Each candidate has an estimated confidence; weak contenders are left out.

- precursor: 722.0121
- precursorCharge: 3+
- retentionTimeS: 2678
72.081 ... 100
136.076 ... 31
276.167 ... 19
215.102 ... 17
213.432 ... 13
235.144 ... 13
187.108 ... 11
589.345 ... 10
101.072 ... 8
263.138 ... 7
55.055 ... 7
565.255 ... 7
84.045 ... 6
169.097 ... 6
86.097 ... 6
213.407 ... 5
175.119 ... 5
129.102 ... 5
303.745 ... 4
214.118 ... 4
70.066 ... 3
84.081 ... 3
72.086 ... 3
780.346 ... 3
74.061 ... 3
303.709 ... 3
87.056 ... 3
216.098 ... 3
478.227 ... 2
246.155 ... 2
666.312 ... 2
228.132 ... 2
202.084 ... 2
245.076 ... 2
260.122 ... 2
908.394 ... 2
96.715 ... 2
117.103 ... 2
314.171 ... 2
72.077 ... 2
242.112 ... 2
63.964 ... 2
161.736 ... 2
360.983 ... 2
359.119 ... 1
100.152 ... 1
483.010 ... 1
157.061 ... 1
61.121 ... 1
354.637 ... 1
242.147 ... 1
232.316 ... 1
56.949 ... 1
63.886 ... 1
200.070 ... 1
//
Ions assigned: {"175.119": "y1", "276.167": "y2", "478.227": "y4", "565.255": "y5", "666.312": "y6", "780.346": "y7", "908.394": "y8", "263.138": "b2", "235.144": "a2", "216.098": "int. QS", "228.132": "int. VQ", "242.112": "int. TGT-H2O", "242.147": "int. LQ", "260.122": "int. TGT", "72.081": "immonium V", "74.061": "immonium T", "84.045": "immonium Q-NH3", "86.097": "immonium L/I", "87.056": "immonium N", "101.072": "immonium Q", "136.076": "immonium Y"}
Best hit: VYTGTLQSGSYVQNTSSDTR
ID confidence: high
PTMs: none
Formula: C90H142N26O36
Calculated monoisotopic mass: 2163.0080 Da
Mass error: +3.0 ppm
Share of listed intensity explained: 65%
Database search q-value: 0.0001
From protein: Elongation factor G (fusA, A0A3F3HA15)
Protein's organism: Fructobacillus tropaeoli
Order not shown by the fragments: V1-Y2, T3-V12, S17-D18

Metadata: Sample organism: Fructobacillus tropaeoli. Sample details: strain: CRL 2034; material: cell-free extract; medium: MRSf; time: 24 h growth; extract: size-exclusion chromatography selenium peak fraction, trypsin digest. The enzyme used for digestion was trypsin. Fragmentation was carried out by HCD, with Q Exactive HF as the instrument.